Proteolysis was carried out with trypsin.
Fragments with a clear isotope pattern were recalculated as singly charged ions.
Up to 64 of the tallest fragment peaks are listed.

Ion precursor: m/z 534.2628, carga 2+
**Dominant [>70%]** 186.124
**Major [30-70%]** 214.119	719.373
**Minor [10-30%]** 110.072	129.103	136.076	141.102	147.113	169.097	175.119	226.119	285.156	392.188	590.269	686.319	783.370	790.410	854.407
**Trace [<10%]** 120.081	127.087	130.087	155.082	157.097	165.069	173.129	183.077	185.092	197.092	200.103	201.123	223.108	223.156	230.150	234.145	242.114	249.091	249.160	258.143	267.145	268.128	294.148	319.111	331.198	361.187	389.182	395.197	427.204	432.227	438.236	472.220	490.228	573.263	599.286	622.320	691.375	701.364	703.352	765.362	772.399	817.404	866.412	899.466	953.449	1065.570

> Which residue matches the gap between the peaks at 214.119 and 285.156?
The match is alanine (A): gap 71.037, residue mass 71.037.

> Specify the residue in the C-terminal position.
Lysine, K.

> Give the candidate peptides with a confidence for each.
NVAPSGFTM[Oxidation]K
Match probability: 0.99

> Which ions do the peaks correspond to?
imm. F	120.081
y1-H2O	129.103
y1-NH3	130.087
AP-CO internal	141.102
y1	147.113
PS-CO internal	157.097
AP internal	169.097
PS internal	185.092
a2	186.124
b2-NH3	197.092
b2	214.119
y2-CH4SO	230.150
PSG internal	242.114
TM[Oxidation] internal	249.091
b3-H2O	267.145
b3-NH3	268.128
b3	285.156
y2	294.148
y3-CH4SO	331.198
PSGF internal	389.182
y7 2+	392.188
y3	395.197
PSGFT internal	490.228
y5	599.286
y6-CH4SO	622.320
y6	686.319
y7-CH4SO	719.373
y7-H2O	765.362
y7	783.370
y8-CH4SO	790.410
y8	854.407

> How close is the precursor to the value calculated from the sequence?
Theoretical m/z = 534.2631, thus error = -0.6 ppm.

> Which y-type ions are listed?
y1, y2, y3, y5, y6, y7 and y8.